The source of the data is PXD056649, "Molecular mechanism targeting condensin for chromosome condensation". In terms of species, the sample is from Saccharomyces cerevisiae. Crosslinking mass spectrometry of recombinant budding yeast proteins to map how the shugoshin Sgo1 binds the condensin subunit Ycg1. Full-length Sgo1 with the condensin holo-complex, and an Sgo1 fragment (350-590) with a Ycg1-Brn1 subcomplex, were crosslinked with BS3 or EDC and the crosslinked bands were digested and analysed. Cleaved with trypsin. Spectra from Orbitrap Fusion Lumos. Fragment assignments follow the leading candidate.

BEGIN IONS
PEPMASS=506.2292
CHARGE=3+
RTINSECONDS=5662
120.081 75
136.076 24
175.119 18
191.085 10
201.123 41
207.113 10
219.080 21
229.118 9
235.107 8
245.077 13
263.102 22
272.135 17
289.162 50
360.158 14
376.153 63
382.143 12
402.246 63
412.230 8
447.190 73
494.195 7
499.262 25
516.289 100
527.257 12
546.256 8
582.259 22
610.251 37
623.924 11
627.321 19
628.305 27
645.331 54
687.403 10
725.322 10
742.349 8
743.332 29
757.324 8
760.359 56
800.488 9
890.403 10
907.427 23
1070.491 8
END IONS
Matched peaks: 175.119 y1, 289.162 y2, 402.246 y3, 516.289 y4, 645.331 y5, 760.359 y6, 907.427 y7, 1070.491 y8, 229.118 b2, 376.153 b3, 447.190 b4, 610.251 b5, 757.324 b6, 272.135 y2-17, 499.262 y4-17, 627.321 y5-18, 628.305 y5-17, 742.349 y6-18, 743.332 y6-17, 890.403 y7-17, 546.256 b5-64, 201.123 a2, 582.259 a5, 191.085 M(ox)A-28 internal, 207.113 AY-28 internal, 219.080 M(ox)A internal, 235.107 AY internal, 245.077 DE internal, 263.102 FD internal, 382.143 M(ox)AY internal, 120.081 F immonium, 136.076 Y immonium
Call: DLM(ox)AYFDENLNR (confidence 0.99)
Calculated mass: 1515.6664 Da
Backbone bonds with an ion: 10 of 11
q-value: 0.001
Precursor neutral mass: 1515.666 Da
Order not fixed by the main ion series: D1-L2